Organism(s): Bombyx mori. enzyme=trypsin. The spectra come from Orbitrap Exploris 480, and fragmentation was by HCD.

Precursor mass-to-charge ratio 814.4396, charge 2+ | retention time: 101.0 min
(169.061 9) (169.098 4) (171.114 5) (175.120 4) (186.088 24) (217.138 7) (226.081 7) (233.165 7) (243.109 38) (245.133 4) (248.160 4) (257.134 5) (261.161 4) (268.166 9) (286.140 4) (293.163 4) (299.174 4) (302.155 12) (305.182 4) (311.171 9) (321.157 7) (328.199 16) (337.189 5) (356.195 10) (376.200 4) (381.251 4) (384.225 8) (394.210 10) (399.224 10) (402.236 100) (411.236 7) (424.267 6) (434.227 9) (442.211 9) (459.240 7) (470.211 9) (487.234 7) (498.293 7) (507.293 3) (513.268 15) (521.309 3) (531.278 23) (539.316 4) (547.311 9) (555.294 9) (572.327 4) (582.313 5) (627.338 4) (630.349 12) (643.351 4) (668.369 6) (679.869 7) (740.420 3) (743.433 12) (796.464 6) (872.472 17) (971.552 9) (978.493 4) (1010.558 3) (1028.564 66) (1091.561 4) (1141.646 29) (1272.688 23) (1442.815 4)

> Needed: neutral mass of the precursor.
Evaluating 2 × (m/z − 1.00728) gives 1626.865 Da.

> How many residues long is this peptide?
Residues: 16.

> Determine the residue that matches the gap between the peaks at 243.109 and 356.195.
gap=113.086; residue=leucine or isoleucine (L/I); residue mass=113.084

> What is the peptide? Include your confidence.
GQGLMIGVELVEPGTK
Estimated confidence: near certain

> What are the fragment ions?
248.16 → y2
305.18 → y3
402.24 → y4
531.28 → y5
630.35 → y6
743.43 → y7
872.47 → y8
971.55 → y9
1028.56 → y10
1141.65 → y11
1272.69 → y12
1442.82 → y14
186.09 → b2
243.11 → b3
356.20 → b4
487.23 → b5
384.23 → y4-H2O
513.27 → y5-H2O
1010.56 → y10-H2O
169.06 → b2-NH3
226.08 → b3-NH3
470.21 → b5-NH3
582.31 → b6-H2O
328.20 → a4
459.24 → a5
171.11 → internal GL
217.14 → internal LM-CO
245.13 → internal LM
286.14 → internal GVE
299.17 → internal QGL
302.16 → internal GLM
399.22 → internal IGVE

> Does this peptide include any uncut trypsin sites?
It has none.

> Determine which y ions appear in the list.
y2, y3, y4, y5, y6, y7, y8, y9, y10, y11, y12 and y14.